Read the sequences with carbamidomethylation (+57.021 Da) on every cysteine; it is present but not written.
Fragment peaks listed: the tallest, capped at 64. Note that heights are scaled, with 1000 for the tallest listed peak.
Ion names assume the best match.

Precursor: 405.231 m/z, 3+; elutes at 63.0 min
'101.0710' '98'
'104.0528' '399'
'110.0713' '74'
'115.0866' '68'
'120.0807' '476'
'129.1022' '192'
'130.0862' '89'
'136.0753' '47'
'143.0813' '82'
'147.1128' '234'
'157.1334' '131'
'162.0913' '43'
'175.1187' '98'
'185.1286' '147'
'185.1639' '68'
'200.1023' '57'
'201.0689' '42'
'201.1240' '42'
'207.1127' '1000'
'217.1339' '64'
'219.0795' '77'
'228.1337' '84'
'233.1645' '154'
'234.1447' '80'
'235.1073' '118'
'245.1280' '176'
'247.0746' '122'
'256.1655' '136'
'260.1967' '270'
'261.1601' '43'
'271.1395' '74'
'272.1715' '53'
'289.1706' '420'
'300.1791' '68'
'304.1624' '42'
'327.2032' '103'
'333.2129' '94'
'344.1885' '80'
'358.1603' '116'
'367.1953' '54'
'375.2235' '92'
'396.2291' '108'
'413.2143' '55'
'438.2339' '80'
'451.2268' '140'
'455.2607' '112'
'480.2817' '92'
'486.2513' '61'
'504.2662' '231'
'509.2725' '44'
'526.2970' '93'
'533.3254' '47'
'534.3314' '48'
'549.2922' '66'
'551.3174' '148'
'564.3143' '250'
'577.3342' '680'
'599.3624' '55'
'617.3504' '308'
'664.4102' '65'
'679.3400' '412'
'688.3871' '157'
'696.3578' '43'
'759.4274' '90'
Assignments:
ion	m/z
imm(Q)	101.07
y1-H2O	129.10
y1-NH3	130.09
y1	147.11
a2	157.13
b2	185.13
b3	256.17
y2	260.20
int(AAQ)	271.14
b4	327.20
int(IED)	358.16
y3	375.22
b5-NH3	438.23
b5	455.26
y4-H2O	486.25
y4	504.27
b6-NH3	509.27
b6	526.30
y5	617.35
y6	688.39
y7	759.43
Suggested sequence: LAAAQAAIEDLK
ID confidence: high
Calculated monoisotopic mass: 1212.6714 Da
Explained intensity: 31%
Cleavages seen: 10 of 11
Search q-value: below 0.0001
Residues whose order the peaks leave open: L1-A2

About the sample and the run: Cleavage enzyme: trypsin. Precursors were fragmented using HCD; instrument: Orbitrap Exploris 480.